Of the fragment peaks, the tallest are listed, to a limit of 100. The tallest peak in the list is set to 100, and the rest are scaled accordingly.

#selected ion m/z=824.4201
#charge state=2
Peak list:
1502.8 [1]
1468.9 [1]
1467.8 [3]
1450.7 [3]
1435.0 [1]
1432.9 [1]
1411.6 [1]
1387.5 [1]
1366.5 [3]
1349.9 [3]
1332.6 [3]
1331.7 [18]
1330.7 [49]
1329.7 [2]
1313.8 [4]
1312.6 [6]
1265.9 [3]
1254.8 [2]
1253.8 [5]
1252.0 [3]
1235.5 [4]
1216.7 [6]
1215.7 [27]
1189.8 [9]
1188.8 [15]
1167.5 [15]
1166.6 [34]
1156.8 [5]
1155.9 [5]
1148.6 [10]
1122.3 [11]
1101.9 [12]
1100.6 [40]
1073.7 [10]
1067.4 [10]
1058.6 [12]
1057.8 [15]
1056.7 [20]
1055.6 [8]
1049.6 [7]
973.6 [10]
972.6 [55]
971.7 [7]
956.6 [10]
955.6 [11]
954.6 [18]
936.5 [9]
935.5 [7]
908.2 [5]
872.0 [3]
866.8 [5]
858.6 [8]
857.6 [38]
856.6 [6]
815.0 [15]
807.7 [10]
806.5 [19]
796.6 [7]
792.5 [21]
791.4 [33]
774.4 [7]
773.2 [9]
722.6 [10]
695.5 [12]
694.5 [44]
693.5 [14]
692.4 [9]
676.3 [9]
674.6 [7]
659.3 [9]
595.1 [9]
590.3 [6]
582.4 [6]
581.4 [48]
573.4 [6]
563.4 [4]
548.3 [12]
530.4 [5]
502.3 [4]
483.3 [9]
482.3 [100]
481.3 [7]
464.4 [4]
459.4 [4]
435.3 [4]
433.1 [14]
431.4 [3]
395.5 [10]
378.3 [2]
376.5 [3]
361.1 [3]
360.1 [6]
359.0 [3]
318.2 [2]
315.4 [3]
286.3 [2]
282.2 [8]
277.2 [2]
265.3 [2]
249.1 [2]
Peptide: FGIDDQDYLVSLTR(+6.02), high
Mods: a heavy SILAC label on R14; Chemical formula: C67[13C]6H112N18O25; Precursor mass error: +0.6 ppm; Intensity explained: 66%; Protein's organism: Homo sapiens; Observed mass: 1646.826 Da; Residues the ladder does not order: F1-G2
Assigned peaks: 282.2 -> y2 +TR(+6.02), 395.5 -> y3 +L, 482.3 -> y4 +S, 581.4 -> y5 +V, 694.5 -> y6 +L, 857.6 -> y7 +Y, 972.6 -> y8 +D, 1100.6 -> y9 +Q, 1215.7 -> y10 +D, 1330.7 -> y11 +D, 722.6 -> y12²⁺ +I, 318.2 -> b3 +FGI, 433.1 -> b4 +D, 548.3 -> b5 +D, 676.3 -> b6 +Q, 791.4 -> b7 +D, 1067.4 -> b9 +YL, 1166.6 -> b10 +V, 1253.8 -> b11 +S, 1467.8 -> b13 +LT, 265.3 -> y2-NH3, 378.3 -> y3-NH3, 464.4 -> y4-H2O, 563.4 -> y5-H2O, 530.4 -> b5-H2O, 659.3 -> b6-NH3, 936.5 -> b8-H2O, 1049.6 -> b9-H2O, 1148.6 -> b10-H2O, 1450.7 -> b13-NH3, 954.6 -> y8-H2O or b8, 483.3 -> y4+i, 582.4 -> y5+i, 695.5 -> y6+i, 792.5 -> b7+i, 858.6 -> y7+i, 973.6 -> y8+i, 1167.5 -> b10+i, 1216.7 -> y10+i, 1254.8 -> b11+i, 1331.7 -> y11+i, 1468.9 -> b13+i

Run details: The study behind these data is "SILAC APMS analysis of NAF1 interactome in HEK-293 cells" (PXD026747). The material is from Homo sapiens. Affinity purification of GFP-tagged H/ACA RNP proteins (NAF1, NHP2, GAR1) from inducible HEK293 cells with SILAC labelling against control cells without the tagged protein. The aim is to map the interactome and the assembly intermediates of box H/ACA RNPs. Conditions of this sample: strain: Flp-In T-REx 293; material: cells; time: 3 h induction. Digest: trypsin. Spectra were acquired on LTQ Orbitrap Elite. Expect fragment mass errors of up to 0.5 m/z.